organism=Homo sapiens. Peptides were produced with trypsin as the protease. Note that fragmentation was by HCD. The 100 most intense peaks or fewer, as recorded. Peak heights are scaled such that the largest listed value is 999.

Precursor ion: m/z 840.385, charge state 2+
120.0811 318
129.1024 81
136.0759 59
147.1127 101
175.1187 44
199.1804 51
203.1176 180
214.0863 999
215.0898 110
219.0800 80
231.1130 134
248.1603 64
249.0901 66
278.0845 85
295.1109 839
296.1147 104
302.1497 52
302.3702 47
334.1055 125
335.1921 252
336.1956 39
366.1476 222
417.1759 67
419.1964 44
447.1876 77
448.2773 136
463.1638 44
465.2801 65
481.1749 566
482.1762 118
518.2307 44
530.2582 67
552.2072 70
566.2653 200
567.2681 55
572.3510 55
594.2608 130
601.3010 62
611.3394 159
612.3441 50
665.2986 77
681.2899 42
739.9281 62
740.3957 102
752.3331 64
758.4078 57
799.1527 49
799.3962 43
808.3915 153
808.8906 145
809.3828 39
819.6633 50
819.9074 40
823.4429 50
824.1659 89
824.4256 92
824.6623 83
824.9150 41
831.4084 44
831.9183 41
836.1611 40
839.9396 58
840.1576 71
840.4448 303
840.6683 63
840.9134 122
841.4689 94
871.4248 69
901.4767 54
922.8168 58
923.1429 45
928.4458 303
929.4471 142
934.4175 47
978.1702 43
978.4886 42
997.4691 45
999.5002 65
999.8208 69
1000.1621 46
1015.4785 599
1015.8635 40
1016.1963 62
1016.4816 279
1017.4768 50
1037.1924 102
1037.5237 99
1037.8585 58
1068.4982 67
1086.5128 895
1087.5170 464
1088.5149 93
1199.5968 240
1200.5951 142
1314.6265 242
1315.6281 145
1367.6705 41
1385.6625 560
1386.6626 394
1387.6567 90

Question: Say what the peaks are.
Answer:
120.0811 → F immonium
129.1024 → y1-H2O
136.0759 → Y immonium
147.1127 → y1
219.0800 → internal M(+15.99)A
231.1130 → b2-CH4SO
248.1603 → y2
295.1109 → b2
296.1147 → b2 iso1
302.1497 → b3-CH4SO
334.1055 → internal M(+15.99)AD
335.1921 → y3
336.1956 → y3 iso1
366.1476 → b3
417.1759 → b4-CH4SO
447.1876 → internal M(+15.99)ADI
448.2773 → y4
463.1638 → b4-H2O
481.1749 → b4
482.1762 → b4 iso1
530.2582 → b5-CH4SO
566.2653 → a5
567.2681 → a5 iso1
594.2608 → b5
601.3010 → b6-CH4SO
611.3394 → y5
612.3441 → y5 iso1
665.2986 → b6
752.3331 → b7
808.3915 → precursor-CH4SO++
808.8906 → precursor-CH4SO++ iso1
871.4248 → y7
928.4458 → y8
929.4471 → y8 iso1
997.4691 → y9-H2O
1015.4785 → y9
1016.4816 → y9 iso1
1017.4768 → y9 iso2
1068.4982 → y10-H2O
1086.5128 → y10
1087.5170 → y10 iso1
1088.5149 → y10 iso2
1199.5968 → y11
1200.5951 → y11 iso1
1314.6265 → y12
1315.6281 → y12 iso1
1385.6625 → y13
1386.6626 → y13 iso1
1387.6567 → y13 iso2

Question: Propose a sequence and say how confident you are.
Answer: FM(+15.99)ADIASGMEYLSTK
Certainty: 99%

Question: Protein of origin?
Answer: Tyrosine-protein kinase receptor UFO (AXL, P30530), residues 652 to 666.

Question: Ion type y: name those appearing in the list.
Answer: y1, y2, y3, y4, y5, y7, y8, y9, y10, y11, y12 and y13.

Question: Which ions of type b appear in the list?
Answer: b2, b3, b4, b5, b6 and b7.

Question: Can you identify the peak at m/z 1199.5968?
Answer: The ion y11 accounts for m/z 1199.5968: the last 11 residues (IASGMEYLSTK), charge 1+.